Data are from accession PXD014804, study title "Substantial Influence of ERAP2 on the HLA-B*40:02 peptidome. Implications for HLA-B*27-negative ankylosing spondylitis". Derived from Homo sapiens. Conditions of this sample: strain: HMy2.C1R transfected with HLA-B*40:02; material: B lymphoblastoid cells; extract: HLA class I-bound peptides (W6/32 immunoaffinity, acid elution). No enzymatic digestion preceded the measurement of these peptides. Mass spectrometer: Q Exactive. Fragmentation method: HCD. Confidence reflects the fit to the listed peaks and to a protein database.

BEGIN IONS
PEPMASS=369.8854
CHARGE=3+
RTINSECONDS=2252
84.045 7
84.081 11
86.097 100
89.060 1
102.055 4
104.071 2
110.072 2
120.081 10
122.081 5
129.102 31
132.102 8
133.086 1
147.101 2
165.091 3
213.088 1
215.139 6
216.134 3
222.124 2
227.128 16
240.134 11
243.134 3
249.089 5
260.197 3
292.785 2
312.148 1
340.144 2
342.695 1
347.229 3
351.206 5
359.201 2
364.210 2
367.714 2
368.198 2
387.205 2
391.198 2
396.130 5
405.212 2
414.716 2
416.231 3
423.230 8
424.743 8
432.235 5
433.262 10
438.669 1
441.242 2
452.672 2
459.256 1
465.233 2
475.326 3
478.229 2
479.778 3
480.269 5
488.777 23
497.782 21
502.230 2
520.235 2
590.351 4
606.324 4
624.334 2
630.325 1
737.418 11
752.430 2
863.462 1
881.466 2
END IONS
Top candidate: IEKFDKSKL (confidence 0.99)
Modifications: none | Monoisotopic mass: 1106.6336 Da | Precursor mass error: +0.7 ppm | Explained intensity: 63% | Cleavages seen: 8 of 8 | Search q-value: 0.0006 | Precursor neutral mass: 1106.634 Da
Ion assignments:
86.10: imm(L/I)
488.78: b8(2+)
497.78: y8(2+)
737.42: y6
84.08: imm(K-NH3)
120.08: imm(F)
433.26: y7(2+)
424.74: y7-NH3(2+)
132.10: y1
84.05: imm(E-H2O)
215.14: a2
480.27: b8-NH3(2+)
590.35: y5
102.06: imm(E)
475.33: y4
347.23: y3
216.13: int KS
243.13: b2
260.20: y2
391.20: int KFD
478.23: int FDKS
405.21: int EKF
364.21: parent-NH3(3+)
387.21: int EKF-H2O
459.26: int DKSK